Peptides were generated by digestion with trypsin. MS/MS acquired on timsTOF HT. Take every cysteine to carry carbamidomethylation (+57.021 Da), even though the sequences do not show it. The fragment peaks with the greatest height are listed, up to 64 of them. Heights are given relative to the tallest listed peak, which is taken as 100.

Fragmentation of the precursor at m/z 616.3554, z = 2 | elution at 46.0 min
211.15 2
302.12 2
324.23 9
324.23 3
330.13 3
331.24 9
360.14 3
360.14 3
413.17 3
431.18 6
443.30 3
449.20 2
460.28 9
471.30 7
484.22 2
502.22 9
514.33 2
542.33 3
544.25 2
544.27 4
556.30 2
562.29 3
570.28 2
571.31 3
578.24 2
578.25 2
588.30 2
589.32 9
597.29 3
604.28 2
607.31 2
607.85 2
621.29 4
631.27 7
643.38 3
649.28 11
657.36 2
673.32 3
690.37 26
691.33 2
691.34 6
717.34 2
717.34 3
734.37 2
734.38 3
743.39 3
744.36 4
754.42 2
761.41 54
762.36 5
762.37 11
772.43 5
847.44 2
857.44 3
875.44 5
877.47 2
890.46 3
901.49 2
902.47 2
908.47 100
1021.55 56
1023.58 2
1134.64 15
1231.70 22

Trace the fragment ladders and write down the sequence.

In neutral form, the 2+ precursor at m/z 616.3554 has a mass of 1230.696 Da.

y series, read from the C-terminus, beginning at water plus a proton (19.018):
y? 331.24: +312.22 = a mass that would fit R + R
y? 460.28: +129.04 = E
y? 589.32: +129.04 = E
y? 690.37: +101.05 = T
y? 761.41: +71.04 = A
y? 908.47: +147.06 = F
y? 1021.55: +113.08 = L/I
y? 1134.64: +113.09 = L/I
Gap between the last y ion and the whole peptide (MH+): 97.06 = P

b series, reading in from the N-terminus, initial value a proton (1.007):
b2 211.15: +210.14 = a gap that fits L/I + P (order open)
b3 324.23: +113.08 = L/I
b4 471.30: +147.07 = F
b5 542.33: +71.03 = A
b6 643.38: +101.05 = T
b7 772.43: +129.05 = E

Putting the steps together: PLLFATEE{312.22}. This is not a full sequence. Leu and Ile weigh the same, so both are written L.

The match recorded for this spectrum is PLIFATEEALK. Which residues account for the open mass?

The gap of 312.22 is ALK, calculated 312.216.
Whole peptide: calculated 1230.686 Da, measured 1230.696.

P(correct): 99%
Annotation:
* 211.15 = b2
* 324.23 = b3
* 330.13 = EEA internal
* 331.24 = y3
* 360.14 = TEE internal
* 431.18 = ATEE internal
* 449.20 = FATE internal
* 460.28 = y4
* 471.30 = b4
* 542.33 = b5
* 571.31 = y5-H2O
* 589.32 = y5
* 643.38 = b6
* 690.37 = y6
* 743.39 = y7-H2O
* 754.42 = b7-H2O
* 761.41 = y7
* 772.43 = b7
* 890.46 = y8-H2O
* 908.47 = y8
* 1021.55 = y9
* 1134.64 = y10
* 1231.70 = precursor